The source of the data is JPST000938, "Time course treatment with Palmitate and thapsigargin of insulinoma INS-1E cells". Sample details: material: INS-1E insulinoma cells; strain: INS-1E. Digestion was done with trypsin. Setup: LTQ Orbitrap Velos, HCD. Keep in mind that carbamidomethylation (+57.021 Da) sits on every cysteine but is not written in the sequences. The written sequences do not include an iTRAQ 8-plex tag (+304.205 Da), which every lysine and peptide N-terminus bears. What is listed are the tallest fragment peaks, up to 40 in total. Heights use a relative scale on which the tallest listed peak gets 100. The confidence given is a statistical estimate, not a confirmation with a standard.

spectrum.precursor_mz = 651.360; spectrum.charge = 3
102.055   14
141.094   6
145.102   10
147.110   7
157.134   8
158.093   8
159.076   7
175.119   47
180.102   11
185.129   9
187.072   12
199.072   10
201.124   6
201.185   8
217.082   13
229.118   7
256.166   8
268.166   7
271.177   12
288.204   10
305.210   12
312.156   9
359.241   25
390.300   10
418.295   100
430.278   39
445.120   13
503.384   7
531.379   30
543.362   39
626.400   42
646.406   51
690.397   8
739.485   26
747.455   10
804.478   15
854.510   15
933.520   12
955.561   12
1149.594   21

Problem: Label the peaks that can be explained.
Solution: 102.055 -> Imm-E | 157.134 -> internal LA-CO | 158.093 -> y1-NH3 | 159.076 -> internal TG | 175.119 -> y1 | 185.129 -> internal LA | 187.072 -> internal GE | 199.072 -> internal DT-H2O | 201.124 -> internal LD-CO | 217.082 -> internal DT | 229.118 -> internal LD | 256.166 -> internal LAA | 271.177 -> y2-NH3 | 288.204 -> y2 | 305.210 -> whole tag | 359.241 -> y3 | 390.300 -> a1 | 418.295 -> b1 | 430.278 -> y4 | 503.384 -> a2 | 531.379 -> b2 | 543.362 -> y5 | 626.400 -> y6-CH4SO | 646.406 -> b3 | 690.397 -> y6 | 739.485 -> y7-CH4SO | 747.455 -> b4 | 804.478 -> b5 | 854.510 -> y8-CH4SO | 933.520 -> b6 | 955.561 -> y9-CH4SO | 1149.594 -> b8

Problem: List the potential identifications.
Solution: LLDTGETDLM[+15.9949]LAALR 99%

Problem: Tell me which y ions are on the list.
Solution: y1, y2, y3, y4, y5 and y6.

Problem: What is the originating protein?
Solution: Protein unc-45 homolog A (Unc45a, Q32PZ3, Rattus norvegicus), residues 203 to 217; the same sequence is also encoded elsewhere (other genes: 1).

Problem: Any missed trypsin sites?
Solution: No.